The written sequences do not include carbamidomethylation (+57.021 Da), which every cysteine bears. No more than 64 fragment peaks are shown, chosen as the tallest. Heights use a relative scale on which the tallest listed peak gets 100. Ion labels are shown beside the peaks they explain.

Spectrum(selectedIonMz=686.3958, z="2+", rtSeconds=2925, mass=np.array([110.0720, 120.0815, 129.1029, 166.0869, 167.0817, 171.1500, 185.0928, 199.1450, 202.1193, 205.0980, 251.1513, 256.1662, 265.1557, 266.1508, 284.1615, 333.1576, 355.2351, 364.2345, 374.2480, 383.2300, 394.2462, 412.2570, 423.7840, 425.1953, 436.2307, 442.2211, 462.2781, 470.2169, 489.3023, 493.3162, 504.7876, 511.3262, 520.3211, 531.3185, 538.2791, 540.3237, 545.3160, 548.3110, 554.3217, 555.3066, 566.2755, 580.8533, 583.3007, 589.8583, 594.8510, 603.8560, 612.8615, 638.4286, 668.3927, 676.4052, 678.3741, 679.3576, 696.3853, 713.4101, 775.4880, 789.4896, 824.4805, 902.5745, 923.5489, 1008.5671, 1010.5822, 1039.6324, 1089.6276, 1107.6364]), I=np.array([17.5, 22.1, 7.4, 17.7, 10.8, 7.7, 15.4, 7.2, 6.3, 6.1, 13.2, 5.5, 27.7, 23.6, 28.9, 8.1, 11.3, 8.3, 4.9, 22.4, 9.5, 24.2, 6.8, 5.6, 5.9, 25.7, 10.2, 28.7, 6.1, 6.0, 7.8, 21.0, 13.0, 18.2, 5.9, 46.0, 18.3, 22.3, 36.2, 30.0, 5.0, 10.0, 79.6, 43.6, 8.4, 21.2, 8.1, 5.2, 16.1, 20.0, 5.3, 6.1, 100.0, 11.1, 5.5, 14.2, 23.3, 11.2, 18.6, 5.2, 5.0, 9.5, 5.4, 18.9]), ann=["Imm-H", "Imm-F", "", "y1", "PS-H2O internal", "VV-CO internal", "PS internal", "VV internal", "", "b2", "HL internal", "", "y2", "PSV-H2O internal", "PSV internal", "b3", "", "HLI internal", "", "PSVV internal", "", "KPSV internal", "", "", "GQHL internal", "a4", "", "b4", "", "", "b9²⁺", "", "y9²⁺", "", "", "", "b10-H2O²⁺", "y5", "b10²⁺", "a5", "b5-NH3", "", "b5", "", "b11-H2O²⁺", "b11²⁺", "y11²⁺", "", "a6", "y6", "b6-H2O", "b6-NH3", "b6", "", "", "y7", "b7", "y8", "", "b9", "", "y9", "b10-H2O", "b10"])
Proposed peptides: {"FGQHLIKPSVVF": "99%"}
PTMs: none
Chemical formula: C67H102N16O15
Error: +4.4 ppm
Bonds covered: 10 of 11
Taxon: Homo sapiens
Neutral mass: 1370.777 Da

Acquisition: The sample under study is from Homo sapiens. Fragmentation technique: HCD.